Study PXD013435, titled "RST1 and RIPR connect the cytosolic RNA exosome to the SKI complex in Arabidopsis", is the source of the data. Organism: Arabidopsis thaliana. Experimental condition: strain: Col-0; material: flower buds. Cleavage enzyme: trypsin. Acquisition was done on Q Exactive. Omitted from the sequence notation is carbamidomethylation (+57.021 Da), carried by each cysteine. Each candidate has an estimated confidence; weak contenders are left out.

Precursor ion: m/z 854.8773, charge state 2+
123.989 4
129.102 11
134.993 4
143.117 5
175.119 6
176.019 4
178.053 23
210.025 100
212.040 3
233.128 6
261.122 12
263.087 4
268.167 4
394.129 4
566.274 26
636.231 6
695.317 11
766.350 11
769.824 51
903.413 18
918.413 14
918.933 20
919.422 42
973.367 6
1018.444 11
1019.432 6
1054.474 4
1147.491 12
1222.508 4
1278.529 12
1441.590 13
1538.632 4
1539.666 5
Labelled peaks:
175.12  y1+
566.27  y4+
695.32  y5+
766.35  y6+
903.41  y7+
1018.44  y8+
1147.49  y9+
1278.53  y10+
1441.59  y11+
1538.63  y12+
769.82  y12++
268.17  b3+
1222.51  b11-H2O+
143.12  a2+
233.13  PY-CO internal
261.12  PY internal
636.23  PYMED internal
Sequences that fit:
  GLPYMEDHAEPYMR - 0.99
Modifications: none | Explained intensity: 46% | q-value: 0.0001 | Residues the ladder does not order: G1-L2, P11-M13